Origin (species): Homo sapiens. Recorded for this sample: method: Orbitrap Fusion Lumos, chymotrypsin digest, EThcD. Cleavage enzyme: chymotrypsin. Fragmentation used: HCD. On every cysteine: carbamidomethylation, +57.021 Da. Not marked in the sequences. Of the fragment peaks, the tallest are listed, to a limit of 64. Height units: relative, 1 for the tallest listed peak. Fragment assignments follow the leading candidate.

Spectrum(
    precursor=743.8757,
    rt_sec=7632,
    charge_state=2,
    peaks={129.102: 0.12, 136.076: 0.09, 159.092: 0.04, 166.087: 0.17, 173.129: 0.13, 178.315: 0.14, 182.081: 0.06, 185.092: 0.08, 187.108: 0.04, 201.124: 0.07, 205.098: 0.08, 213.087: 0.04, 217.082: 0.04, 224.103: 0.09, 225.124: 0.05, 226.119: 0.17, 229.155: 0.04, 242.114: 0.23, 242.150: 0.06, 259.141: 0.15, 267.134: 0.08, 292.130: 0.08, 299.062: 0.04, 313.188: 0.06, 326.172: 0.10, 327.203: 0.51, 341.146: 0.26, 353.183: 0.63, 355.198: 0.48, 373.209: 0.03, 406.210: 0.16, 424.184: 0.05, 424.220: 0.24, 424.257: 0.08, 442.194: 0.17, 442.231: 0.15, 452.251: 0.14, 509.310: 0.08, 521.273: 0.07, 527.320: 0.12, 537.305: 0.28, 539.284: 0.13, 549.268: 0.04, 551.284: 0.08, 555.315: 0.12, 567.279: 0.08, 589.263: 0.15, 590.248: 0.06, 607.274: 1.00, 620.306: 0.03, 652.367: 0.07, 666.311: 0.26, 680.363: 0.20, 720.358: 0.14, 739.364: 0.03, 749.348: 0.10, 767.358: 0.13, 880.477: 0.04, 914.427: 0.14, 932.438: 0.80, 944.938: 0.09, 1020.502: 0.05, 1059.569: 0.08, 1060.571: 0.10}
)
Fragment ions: 166.09 [y1], 267.13 [y2], 607.27 [y5], 720.36 [y6], 932.44 [y8], 201.12 [b2], 442.23 [b5], 555.32 [b6], 652.37 [b7], 880.48 [b9], 589.26 [y5-H2O], 590.25 [y5-NH3], 914.43 [y8-H2O], 424.22 [b5-H2O], 537.31 [b6-H2O], 173.13 [a2], 527.32 [a6], 224.10 [int. PSG-H2O], 242.11 [int. PSG], 326.17 [int. IPD], 341.15 [int. PQD], 355.20 [int. IPSG], 442.19 [int. PQDT], 452.25 [int. PSGIP], 551.28 [int. PDLPQ], 567.28 [int. PSGIPD], 666.31 [int. PDLPQD]
Peptide call: SIPSGIPDLPQDTF (confident)
Mods: none
Theoretical neutral mass: 1485.7351 Da
Error: +1.2 ppm
Cleavages seen: 8 of 13
Order taken from the database: S1-I2, P3-G5, P10-D12